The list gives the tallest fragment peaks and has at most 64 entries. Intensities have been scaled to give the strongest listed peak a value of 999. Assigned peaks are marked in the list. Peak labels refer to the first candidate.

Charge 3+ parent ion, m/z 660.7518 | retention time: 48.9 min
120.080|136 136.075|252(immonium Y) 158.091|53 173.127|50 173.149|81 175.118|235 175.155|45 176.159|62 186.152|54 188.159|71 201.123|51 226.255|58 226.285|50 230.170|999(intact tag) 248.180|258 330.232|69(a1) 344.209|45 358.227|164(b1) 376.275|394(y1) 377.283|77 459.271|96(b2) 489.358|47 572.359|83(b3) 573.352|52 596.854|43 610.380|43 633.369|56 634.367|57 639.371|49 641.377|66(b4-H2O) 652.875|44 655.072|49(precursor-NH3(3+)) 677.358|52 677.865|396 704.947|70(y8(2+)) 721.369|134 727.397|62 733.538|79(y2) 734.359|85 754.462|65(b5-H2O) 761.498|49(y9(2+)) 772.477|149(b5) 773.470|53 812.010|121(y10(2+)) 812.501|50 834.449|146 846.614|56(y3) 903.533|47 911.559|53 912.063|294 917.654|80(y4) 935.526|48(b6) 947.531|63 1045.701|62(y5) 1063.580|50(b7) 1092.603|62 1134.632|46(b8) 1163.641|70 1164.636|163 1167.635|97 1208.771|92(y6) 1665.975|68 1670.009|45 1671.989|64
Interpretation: [TMT6plex]-QTLSIYQALK[TMT6plex]K[TMT6plex], 0.99
Modified residues: a TMT 6/10/11-plex tag on the N-terminus, a TMT 6/10/11-plex tag on K10 and a TMT 6/10/11-plex tag on K11; Molecular formula: C83[13C]12H161N18[15N]3O23; Explained intensity: 46%; Backbone bonds with an ion: 9 of 10; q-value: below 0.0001; Source protein: Plectin (PLEC, Q15149); Protein's organism: Homo sapiens; Precursor neutral mass: 1979.234 Da; Residues the ladder does not order: S4-I5

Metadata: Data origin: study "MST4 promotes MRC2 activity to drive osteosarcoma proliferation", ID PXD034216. Species: Homo sapiens. Sample conditions: strain: SaOS-2; material: osteosarcoma cells; tmt mix: MST4 overexpression and empty vector control, three replicates each. Proteolysis: trypsin. The fragmentation method was HCD, and the measurements were made on Orbitrap Fusion.